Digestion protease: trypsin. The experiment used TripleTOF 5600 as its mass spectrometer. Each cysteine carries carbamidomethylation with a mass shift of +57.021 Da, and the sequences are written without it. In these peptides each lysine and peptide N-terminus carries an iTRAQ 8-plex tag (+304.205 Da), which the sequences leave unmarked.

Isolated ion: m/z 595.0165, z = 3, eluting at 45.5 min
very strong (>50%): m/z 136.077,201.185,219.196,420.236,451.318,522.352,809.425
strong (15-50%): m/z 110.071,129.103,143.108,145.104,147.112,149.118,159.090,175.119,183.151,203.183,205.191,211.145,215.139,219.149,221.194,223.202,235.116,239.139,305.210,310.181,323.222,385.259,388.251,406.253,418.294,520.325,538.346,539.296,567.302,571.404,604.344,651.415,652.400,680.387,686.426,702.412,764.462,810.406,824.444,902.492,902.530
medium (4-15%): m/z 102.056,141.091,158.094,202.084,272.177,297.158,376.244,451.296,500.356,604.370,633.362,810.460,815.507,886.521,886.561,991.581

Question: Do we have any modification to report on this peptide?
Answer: No, none.

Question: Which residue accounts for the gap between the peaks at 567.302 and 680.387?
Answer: A gap of 113.085 fits leucine or isoleucine (L/I), residue mass 113.084.

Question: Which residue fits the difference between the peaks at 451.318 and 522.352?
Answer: The difference is 71.034, which corresponds to alanine (A), residue mass 71.037.

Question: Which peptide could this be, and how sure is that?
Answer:
1. DFLEPLLEAK (99%)

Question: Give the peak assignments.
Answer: {"305.21": "intact tag", "406.25": "y8+++", "420.24": "b1+", "451.32": "y1+", "522.35": "y2+", "567.30": "b2+", "652.40": "a3+", "680.39": "b3+", "809.43": "b4+"}